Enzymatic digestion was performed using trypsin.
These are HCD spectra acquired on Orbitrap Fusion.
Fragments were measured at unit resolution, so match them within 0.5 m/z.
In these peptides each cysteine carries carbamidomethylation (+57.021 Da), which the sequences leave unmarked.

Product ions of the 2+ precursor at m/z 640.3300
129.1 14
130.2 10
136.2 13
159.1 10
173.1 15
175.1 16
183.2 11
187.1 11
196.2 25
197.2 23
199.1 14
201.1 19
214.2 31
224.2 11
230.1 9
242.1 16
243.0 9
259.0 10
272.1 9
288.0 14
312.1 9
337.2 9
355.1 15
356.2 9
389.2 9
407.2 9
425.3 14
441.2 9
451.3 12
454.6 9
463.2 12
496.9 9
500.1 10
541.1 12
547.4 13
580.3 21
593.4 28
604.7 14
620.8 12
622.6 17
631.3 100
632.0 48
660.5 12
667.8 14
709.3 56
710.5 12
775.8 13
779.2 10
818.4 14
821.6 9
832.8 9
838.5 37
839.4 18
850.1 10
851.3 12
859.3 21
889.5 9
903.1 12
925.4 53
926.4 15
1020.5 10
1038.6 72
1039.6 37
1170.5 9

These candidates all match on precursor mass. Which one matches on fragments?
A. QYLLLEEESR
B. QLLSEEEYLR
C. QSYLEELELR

Option: B; peptide: QLLSEEEYLR.

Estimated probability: 99%
Peak assignments:
175.1 → y1
288.0 → y2
451.3 → y3
580.3 → y4
709.3 → y5
838.5 → y6
925.4 → y7
463.2 → y7 2+
1038.6 → y8
242.1 → b2
355.1 → b3
1020.5 → y8-H2O
224.2 → b2-H2O
337.2 → b3-H2O
425.3 → b4-NH3
214.2 → a2
631.3 → p-H2O 2+
136.2 → immonium Y
710.5 → y5 isotope
839.4 → y6 isotope
926.4 → y7 isotope
1039.6 → y8 isotope